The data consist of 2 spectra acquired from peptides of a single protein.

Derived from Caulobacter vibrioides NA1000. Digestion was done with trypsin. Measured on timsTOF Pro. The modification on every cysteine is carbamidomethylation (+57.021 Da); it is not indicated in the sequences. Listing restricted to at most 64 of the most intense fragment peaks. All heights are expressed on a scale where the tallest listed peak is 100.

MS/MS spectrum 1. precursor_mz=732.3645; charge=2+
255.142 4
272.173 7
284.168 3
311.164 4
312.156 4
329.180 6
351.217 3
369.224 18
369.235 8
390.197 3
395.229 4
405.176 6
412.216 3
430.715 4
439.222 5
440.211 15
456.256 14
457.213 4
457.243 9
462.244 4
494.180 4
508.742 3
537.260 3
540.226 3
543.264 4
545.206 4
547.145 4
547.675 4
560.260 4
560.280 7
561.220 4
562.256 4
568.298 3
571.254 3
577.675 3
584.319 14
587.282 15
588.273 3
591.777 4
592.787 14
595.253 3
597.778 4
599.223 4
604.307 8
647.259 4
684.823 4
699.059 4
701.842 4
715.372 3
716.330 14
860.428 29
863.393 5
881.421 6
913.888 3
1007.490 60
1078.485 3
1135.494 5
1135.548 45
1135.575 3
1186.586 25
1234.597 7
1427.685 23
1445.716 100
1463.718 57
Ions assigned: y2 = 272.173, y3 = 369.224, y4 = 456.256, y5 = 584.319, y7 = 860.428, y7^2 = 430.715, y8 = 1007.490, y9 = 1135.548, y10 = 1234.597, b3 = 329.180, b4 = 457.243, b5 = 604.307, y2-17 = 255.142, b3-17 = 312.156, b4-18 = 439.222, b4-17 = 440.211, b5-17 = 587.282, b6-17 = 716.330, b7-17 = 863.393, b9-17 = 1078.485, p = 1463.718, int QFE = 405.176
Proposed peptide: QTVQFEFQSPPR (0.99)

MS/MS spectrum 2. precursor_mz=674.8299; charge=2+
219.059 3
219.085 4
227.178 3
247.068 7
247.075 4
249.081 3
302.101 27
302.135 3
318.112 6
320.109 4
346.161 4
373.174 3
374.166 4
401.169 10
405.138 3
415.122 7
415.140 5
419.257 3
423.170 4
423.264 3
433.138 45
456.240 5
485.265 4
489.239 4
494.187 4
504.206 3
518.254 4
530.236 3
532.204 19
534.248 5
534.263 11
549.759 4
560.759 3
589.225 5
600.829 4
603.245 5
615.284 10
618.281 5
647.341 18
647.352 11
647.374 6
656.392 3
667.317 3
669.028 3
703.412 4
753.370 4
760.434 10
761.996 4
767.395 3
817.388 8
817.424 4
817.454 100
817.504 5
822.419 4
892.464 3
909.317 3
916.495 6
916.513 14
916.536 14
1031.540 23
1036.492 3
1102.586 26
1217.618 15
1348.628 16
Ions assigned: y5 = 534.263, y6 = 647.352, y7 = 760.434, y8 = 817.454, y9 = 916.536, y10 = 1031.540, y11 = 1102.586, y12 = 1217.618, b2 = 247.075, b3 = 318.112, b4 = 433.138, b5 = 532.204, b6 = 589.225, b4-18 = 415.122
Proposed peptide: MDADVGLLSGGWK (0.99)

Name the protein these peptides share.
Probable ATP-binding protein YbiT (CCNA_01050, A0A0H3C5C8).

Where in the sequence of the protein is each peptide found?
MDADVGLLSGGWK (155-167), QTVQFEFQSPPR (308-319).

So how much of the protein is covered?
25 of its 542 residues (5%).